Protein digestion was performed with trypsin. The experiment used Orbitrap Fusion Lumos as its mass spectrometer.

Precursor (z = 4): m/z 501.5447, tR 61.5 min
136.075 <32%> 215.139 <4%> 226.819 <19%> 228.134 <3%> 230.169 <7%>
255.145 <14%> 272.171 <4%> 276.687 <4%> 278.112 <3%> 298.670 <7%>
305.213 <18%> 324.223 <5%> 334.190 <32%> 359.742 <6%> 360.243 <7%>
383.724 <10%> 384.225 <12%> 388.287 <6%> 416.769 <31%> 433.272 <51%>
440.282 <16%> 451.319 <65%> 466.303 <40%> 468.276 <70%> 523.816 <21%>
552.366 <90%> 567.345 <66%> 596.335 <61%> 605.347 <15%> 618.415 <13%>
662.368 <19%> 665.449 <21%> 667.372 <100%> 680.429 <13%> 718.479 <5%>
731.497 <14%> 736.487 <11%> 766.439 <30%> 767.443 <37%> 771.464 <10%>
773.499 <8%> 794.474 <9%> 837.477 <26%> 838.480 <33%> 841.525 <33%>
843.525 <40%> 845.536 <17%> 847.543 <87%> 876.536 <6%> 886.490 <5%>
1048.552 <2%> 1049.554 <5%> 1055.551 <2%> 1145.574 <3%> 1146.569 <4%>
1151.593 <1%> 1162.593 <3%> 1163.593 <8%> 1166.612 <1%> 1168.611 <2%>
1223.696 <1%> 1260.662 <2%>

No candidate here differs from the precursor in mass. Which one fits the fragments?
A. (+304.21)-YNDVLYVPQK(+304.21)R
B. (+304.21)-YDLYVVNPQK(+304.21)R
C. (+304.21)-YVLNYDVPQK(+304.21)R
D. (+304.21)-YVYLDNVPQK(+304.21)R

C. How many b and y ions does each candidate match? 3 for A, 2 for B, 9 for C and 4 for D.

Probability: 0.99
Identified fragments: {"416.769": "y4 2+", "466.303": "y5 2+", "523.816": "y6 2+", "605.347": "y7 2+", "662.368": "y8 2+", "468.276": "b1", "567.345": "b2", "680.429": "b3", "794.474": "b4", "440.282": "a1", "136.075": "Y immonium", "305.213": "cleaved tag"}